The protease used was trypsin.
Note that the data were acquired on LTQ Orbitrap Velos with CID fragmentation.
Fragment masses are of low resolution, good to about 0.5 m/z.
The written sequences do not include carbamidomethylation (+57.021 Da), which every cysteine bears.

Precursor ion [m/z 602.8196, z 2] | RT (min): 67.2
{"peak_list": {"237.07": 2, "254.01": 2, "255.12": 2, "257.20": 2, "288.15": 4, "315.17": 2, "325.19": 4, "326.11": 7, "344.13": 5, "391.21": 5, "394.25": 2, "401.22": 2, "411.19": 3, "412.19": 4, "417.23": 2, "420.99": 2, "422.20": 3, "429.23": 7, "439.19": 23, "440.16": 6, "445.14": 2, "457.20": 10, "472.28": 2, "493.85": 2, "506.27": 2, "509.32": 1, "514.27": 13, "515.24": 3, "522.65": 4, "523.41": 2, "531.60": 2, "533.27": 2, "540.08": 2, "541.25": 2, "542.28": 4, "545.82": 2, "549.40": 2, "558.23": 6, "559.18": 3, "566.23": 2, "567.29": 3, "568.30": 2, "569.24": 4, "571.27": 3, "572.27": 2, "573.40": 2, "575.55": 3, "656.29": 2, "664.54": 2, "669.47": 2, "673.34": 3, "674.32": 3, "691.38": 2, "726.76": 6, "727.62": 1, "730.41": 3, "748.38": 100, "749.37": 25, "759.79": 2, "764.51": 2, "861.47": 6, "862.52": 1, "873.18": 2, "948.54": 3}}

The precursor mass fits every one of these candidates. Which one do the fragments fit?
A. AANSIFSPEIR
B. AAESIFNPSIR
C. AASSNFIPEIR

A fits best.

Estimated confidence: 99%
Interpreted peaks:
y(2)	288.15
b(4)-18	326.11
b(4)	344.13
y(3)	417.23
a(5)	429.23
b(5)-18	439.19
b(5)	457.20
y(4)	514.27
y(4)+i	515.24
y(10)(2+)	567.29
b(7)-18	673.34
b(7)	691.38
y(6)-18	730.41
y(6)	748.38
y(6)+i	749.37
y(7)	861.47
y(7)+i	862.52
y(8)	948.54